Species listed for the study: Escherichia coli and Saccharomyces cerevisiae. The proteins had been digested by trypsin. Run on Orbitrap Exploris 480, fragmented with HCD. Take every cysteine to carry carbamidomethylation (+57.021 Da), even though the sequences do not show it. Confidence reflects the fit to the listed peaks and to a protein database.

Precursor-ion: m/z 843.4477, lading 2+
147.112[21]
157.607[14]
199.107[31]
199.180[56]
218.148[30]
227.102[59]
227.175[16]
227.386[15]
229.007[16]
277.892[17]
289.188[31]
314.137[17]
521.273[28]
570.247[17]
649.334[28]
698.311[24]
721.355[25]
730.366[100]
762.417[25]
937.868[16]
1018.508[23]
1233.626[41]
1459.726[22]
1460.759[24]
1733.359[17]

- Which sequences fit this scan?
  LLPESQQQIQTMAAK (confidence 99%)

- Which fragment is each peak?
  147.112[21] y1
157.607[14] ?
199.107[31] int PE-CO
199.180[56] a2
218.148[30] y2
227.102[59] int PE
227.175[16] b2
227.386[15] ?
229.007[16] ?
277.892[17] ?
289.188[31] y3
314.137[17] ?
521.273[28] y5
570.247[17] int PESQQ
649.334[28] y6
698.311[24] int PESQQQ
721.355[25] y13-H2O++
730.366[100] y13++
762.417[25] y7
937.868[16] ?
1018.508[23] ?
1233.626[41] y11
1459.726[22] y13
1460.759[24] ?
1733.359[17] ?